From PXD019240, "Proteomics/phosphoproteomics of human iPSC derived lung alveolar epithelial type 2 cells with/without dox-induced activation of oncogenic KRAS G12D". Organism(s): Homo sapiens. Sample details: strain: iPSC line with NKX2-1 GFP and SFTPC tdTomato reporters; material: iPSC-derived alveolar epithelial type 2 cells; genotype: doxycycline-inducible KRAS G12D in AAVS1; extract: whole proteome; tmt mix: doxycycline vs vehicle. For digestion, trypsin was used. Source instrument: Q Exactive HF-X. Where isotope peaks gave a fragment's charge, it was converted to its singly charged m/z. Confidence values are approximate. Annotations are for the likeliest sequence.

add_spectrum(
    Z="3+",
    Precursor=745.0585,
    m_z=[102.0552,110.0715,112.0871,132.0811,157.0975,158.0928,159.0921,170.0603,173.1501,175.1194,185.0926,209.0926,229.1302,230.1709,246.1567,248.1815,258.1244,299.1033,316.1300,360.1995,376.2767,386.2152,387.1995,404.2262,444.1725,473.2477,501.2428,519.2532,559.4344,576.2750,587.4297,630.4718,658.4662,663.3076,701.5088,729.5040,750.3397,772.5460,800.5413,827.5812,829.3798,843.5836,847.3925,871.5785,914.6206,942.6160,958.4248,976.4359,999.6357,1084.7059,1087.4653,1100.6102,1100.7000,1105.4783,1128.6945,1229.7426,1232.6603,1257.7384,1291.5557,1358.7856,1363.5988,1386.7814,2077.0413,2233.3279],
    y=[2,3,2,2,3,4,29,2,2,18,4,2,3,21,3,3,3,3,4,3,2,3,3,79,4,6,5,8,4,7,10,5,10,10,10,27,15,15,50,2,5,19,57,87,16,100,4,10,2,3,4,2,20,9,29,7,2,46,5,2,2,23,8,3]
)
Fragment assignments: 175.12 (y1 +R), 246.16 (y2 +A), 404.23 (y4 +GT), 519.25 (y5 +N(deam)), 576.28 (y6 +G), 663.31 (y7 +S), 750.34 (y8 +S), 847.39 (y9 +P), 976.44 (y10 +E), 1105.48 (y11 +E), 1291.56 (y12 +W), 587.43 (b1 +(tmt)-K(tmt)), 658.47 (b2 +A), 729.50 (b3 +A), 800.54 (b4 +A), 871.58 (b5 +A), 942.62 (b6 +A), 1128.69 (b7 +W), 1257.74 (b8 +E), 1386.78 (b9 +E), 158.09 (y1-NH3), 229.13 (y2-NH3), 386.22 (y4-H2O), 387.20 (y4-NH3), 501.24 (y5-H2O), 829.38 (y9-H2O), 958.42 (y10-H2O), 1087.47 (y11-H2O), 559.43 (a1), 630.47 (a2), 701.51 (a3), 772.55 (a4), 843.58 (a5), 914.62 (a6), 1100.70 (a7), 1229.74 (a8), 1358.79 (a9), 157.10 (int(PS-CO)), 185.09 (int(PS)), 258.12 (int(AW)), 316.13 (int(WE)), 444.17 (int(PSSGN(deam))), 102.06 (imm E), 112.09 (imm R-NH3), 159.09 (imm W), 230.17 (intact tag)
Peptide candidates: {"(tmt)-K(tmt)AAAAAWEEPSSGN(deam)GTAR": "99%"}
Formula: C90[13C]8H155N25[15N]2O32; Theoretical neutral mass: 2232.1541 Da; Error: -0.2 ppm; Share of listed intensity explained: 94%; Protein: Protein RCC2 (RCC2, Q9P258); Organism: Homo sapiens